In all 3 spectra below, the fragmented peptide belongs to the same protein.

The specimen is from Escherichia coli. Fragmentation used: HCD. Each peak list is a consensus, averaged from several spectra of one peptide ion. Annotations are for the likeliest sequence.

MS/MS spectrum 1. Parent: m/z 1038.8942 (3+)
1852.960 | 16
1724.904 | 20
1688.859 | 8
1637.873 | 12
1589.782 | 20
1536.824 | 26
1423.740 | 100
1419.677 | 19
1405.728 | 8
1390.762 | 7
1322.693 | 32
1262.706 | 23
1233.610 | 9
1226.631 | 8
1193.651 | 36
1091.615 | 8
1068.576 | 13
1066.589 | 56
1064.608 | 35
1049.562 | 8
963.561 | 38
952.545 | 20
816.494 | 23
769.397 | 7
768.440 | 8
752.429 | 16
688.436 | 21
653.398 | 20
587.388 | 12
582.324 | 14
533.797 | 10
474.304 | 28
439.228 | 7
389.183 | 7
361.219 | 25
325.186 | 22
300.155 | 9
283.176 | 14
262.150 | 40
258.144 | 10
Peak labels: {"262.15": "y2 +SR", "361.22": "y3 +V", "474.30": "y4 +L", "587.39": "y5 +L", "688.44": "y6 +T", "816.49": "y7 +Q", "963.56": "y8 +F", "1064.61": "y9 +T", "1193.65": "y10 +E", "1322.69": "y11 +E", "1423.74": "y12 +T", "1536.82": "y13 +I", "1637.87": "y14 +T", "1724.90": "y15 +S", "1852.96": "y16 +Q", "300.16": "b3 +ADL", "582.32": "b6 +PGK", "752.43": "b8 +GI", "952.55": "b10 +TV", "1066.59": "b11 +N", "533.80": "b11++", "1262.71": "b13 +PV", "1390.76": "b14 +Q", "1405.73": "y12-H2O", "1049.56": "b11-NH3", "283.18": "internal PGK", "325.19": "internal PVQ", "439.23": "internal NPVQ"}
Matches:
- ADLPGKGITVNPVQSTITEETFQTLLVSR [high]

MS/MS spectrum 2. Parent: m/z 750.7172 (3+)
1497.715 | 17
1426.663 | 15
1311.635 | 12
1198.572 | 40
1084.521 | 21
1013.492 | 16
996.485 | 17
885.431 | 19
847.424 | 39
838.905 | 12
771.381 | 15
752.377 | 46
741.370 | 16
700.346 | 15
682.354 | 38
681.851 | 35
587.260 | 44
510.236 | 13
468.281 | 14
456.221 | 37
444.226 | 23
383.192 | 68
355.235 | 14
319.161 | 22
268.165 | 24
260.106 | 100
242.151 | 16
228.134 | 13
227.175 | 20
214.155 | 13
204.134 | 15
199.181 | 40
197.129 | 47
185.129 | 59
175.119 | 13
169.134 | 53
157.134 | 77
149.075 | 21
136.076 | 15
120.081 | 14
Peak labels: {"204.13": "y2 +GK", "319.16": "y3 +D", "456.22": "y4 +H", "587.26": "y5 +M", "700.35": "y6 +I", "771.38": "y7 +A", "885.43": "y8 +N", "1013.49": "y9 +Q", "1084.52": "y10 +A", "1198.57": "y11 +N", "1311.64": "y12 +I", "1426.66": "y13 +D", "1497.72": "y14 +A", "847.42": "y16++ +PV", "185.13": "b2 +AI", "444.23": "b4 +MQ", "838.91": "y16-NH3++", "157.13": "a2", "169.13": "internal PV-CO", "197.13": "internal PV", "214.16": "internal QL-CO", "228.13": "internal IN", "242.15": "internal QL", "260.11": "internal MQ", "268.17": "internal PVA", "383.19": "internal PVAD"}
Matches:
- AIMQLPVADINAQNAIMHDGK [high]

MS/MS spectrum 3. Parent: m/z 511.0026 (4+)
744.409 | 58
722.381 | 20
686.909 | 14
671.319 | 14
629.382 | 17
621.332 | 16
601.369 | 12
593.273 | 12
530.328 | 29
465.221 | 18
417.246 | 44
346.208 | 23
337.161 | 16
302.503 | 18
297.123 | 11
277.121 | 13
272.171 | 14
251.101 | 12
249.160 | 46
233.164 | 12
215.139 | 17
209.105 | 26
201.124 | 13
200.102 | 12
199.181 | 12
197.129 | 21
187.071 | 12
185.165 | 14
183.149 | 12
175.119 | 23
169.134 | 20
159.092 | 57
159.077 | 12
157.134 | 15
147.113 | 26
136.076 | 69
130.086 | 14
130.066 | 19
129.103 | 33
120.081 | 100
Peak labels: {"147.11": "y1 +K", "346.21": "y3 +AQ", "417.25": "y4 +A", "530.33": "y5 +L", "601.37": "y6 +A", "209.11": "b2 +AH", "337.16": "b3 +Q", "465.22": "b4 +Q", "593.27": "b5 +Q", "129.10": "y1-H2O", "130.09": "y1-NH3", "120.08": "imm F", "159.09": "imm W"}
Matches:
- AHQQQFDGWVNEALAAQK [high]

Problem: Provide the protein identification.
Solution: Glycine betaine/proline betaine-binding periplasmic protein (proX, P0AFM2).

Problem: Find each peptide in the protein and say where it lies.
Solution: ADLPGKGITVNPVQSTITEETFQTLLVSR (22-50), AIMQLPVADINAQNAIMHDGK (277-297), AHQQQFDGWVNEALAAQK (313-330).

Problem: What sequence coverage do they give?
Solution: 68 out of 330 residues (21%).